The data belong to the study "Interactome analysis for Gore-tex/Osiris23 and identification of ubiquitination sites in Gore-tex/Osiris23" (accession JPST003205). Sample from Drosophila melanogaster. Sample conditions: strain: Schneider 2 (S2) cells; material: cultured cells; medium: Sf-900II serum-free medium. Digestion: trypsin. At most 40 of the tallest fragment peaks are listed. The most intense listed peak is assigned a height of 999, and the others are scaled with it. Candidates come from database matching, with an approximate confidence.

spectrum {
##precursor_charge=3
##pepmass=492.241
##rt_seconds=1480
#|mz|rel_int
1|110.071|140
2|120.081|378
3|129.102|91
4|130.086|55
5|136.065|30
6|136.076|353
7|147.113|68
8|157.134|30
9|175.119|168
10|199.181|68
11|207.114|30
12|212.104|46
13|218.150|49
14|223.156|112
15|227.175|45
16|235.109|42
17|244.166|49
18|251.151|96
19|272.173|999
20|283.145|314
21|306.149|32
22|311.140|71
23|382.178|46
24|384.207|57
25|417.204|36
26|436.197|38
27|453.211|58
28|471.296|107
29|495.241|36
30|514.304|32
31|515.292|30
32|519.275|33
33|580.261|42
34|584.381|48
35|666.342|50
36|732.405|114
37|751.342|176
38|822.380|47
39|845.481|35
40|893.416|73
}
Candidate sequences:
  FYAAPNSHSIDPR	strong
Modifications: none; Explained intensity: 66%; Cleavages seen: 6 of 12; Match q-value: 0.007; Measured neutral mass: 1473.701 Da; Order not fixed by the main ion series: F1-Y2, P5-S7, H8-D11
Peaks accounted for:
immonium H: 110.07
immonium F: 120.08
immonium Y: 136.08
y1+: 175.12
internal-YA-CO: 207.11
internal-PN: 212.10
internal-YA: 235.11
y2+: 272.17
a2+: 283.15
b2+: 311.14
b3+: 382.18
internal-PNSH: 436.20
b4+: 453.21
b7+: 751.34